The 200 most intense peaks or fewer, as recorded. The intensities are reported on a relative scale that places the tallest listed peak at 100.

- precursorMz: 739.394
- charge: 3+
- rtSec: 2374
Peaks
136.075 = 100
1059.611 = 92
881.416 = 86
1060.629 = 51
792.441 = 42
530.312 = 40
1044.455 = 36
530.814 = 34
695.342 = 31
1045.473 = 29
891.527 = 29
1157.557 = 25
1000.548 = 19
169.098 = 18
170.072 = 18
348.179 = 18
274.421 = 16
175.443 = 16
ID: AHASTAGVADYLPAVSGFLIQK
Confidence: tentative
Annotation: 136.08: Y immonium; 1059.61: y10; 881.42: b10; 530.31: y10++; 1044.46: b11; 530.81: y10++ 13C; 695.34: b8; 891.53: y8; 1157.56: b12; 169.10: internal PA; 348.18: b8++

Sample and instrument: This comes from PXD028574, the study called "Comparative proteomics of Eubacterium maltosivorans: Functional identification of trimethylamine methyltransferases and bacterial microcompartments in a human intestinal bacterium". The specimen is from Eubacterium maltosivorans. The sample: material: cells; medium: basal medium with 2.5 g/L peptone and 2.5 g/L yeast extract; treatment: betaine; dose: 20 mM; time: late exponential phase. Proteins were subjected to digestion with trypsin. Fragmentation by HCD; spectra measured on Orbitrap Exploris 480.